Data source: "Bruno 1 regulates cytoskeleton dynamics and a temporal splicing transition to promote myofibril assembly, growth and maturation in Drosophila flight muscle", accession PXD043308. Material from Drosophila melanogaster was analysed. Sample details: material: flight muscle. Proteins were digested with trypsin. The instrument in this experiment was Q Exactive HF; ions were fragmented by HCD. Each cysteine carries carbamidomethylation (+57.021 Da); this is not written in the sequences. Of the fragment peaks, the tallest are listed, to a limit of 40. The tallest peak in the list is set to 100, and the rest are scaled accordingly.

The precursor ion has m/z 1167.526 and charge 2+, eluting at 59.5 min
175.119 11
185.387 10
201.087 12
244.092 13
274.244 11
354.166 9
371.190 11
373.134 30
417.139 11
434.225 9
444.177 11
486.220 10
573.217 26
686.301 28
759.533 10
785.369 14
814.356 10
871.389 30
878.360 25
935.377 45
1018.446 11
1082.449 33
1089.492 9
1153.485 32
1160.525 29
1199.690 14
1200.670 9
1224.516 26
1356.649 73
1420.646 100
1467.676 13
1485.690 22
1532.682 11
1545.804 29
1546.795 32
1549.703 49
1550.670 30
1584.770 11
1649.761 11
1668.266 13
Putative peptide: AEDQELVEPVAAFGPM(+15.99)NDEEK - 99%
Modifications: oxidation on M16; Chemical formula: C99H152N24O39S; Matched intensity: 63%; Bonds covered: 11 of 20; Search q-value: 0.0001; Protein match: 26S proteasome non-ATPase regulatory subunit 1 (Rpn2, Q9V3P6); Location: 987-1007; Organism: Drosophila melanogaster; Residues the ladder does not order: A1-E2, D3-Q4, P9-V10, P15-K21
Peak annotations:
175.119 11 unknown
185.387 10 unknown
201.087 12 b2
244.092 13 internal DQ
274.244 11 unknown
354.166 9 unknown
371.190 11 unknown
373.134 30 internal EDQ
417.139 11 unknown
434.225 9 unknown
444.177 11 b4
486.220 10 internal DQEL
573.217 26 b5
686.301 28 b6
759.533 10 unknown
785.369 14 b7
814.356 10 y7-64
871.389 30 unknown
878.360 25 y7
935.377 45 y8
1018.446 11 y9-64
1082.449 33 y9
1089.492 9 y10-64
1153.485 32 y10
1160.525 29 y11-64
1199.690 14 unknown
1200.670 9 unknown
1224.516 26 y11
1356.649 73 y13-64
1420.646 100 y13
1467.676 13 unknown
1485.690 22 y14-64
1532.682 11 unknown
1545.804 29 unknown
1546.795 32 unknown
1549.703 49 unknown
1550.670 30 unknown
1584.770 11 unknown
1649.761 11 unknown
1668.266 13 unknown